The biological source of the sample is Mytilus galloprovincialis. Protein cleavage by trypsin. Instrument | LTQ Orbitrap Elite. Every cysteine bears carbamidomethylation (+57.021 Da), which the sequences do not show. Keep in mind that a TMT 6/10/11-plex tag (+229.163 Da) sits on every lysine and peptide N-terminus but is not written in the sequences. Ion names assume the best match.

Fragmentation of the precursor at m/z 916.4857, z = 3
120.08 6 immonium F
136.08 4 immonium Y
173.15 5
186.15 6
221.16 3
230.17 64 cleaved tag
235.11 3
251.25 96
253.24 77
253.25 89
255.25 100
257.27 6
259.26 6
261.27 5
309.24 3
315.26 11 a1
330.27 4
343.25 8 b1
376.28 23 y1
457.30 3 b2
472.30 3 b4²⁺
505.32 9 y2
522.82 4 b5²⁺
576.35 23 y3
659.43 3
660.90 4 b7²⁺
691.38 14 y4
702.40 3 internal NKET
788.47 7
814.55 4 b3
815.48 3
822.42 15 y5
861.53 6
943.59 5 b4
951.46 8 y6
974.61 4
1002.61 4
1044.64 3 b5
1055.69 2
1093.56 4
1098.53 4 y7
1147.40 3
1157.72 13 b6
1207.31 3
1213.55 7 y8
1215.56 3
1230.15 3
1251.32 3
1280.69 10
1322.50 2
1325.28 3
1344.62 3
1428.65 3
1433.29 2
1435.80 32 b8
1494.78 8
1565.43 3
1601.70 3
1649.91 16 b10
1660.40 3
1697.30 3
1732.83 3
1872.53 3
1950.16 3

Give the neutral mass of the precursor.
The calculation (m/z − 1.00728) × 3 returns 2746.435 Da.

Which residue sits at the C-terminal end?
The residue is lysine (K).

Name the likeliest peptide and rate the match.
* INKETLYDVDFEMDAEK [confident, 99%]

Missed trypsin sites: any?
The peptide has 1, after K3.

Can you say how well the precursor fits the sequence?
The computed m/z is 916.4854; the error is therefore +0.3 ppm.

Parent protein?
VWFD domain-containing protein (MGAL_10B086551, A0A8B6HLW0), residues 152 to 168.